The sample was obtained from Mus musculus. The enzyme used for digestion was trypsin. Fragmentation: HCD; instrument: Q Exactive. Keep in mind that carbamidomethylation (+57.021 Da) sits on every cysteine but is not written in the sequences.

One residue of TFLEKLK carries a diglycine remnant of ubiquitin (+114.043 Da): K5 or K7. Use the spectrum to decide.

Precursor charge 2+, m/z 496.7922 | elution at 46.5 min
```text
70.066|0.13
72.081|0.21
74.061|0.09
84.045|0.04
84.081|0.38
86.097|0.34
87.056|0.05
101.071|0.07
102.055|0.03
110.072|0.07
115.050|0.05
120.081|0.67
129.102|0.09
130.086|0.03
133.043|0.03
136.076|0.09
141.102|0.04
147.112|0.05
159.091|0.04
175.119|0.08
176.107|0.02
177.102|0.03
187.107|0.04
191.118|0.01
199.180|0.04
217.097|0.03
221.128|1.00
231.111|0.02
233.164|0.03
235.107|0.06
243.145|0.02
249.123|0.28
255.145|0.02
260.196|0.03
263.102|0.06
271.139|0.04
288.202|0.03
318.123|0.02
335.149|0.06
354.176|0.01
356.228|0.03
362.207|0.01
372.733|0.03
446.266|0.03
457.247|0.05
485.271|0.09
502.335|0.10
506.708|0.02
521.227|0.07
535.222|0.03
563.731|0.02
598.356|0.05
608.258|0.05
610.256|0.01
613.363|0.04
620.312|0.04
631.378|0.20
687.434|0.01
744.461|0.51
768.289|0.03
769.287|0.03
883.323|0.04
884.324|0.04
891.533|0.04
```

The evidence from y1 at 147.112 and y2 at 260.196 fits K5 and not K7. Site = K5; peptide = TFLEK(+114.04)LK.

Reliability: 0.99
Interpreted peaks:
147.112 y1
260.196 y2
502.335 y3
631.378 y4
744.461 y5
372.733 y5(2+)
891.533 y6
446.266 y6(2+)
249.123 b2
362.207 b3
129.102 y1-H2O
130.086 y1-NH3
613.363 y4-H2O
231.111 b2-H2O
74.061 a1
221.128 a2
356.228 internal-K(+114.04)L
485.271 internal-LEK(+114.04)
598.356 internal-LEK(+114.04)L
84.045 imm E-H2O
84.081 imm K-NH3
86.097 imm L/I
102.055 imm E
120.081 imm F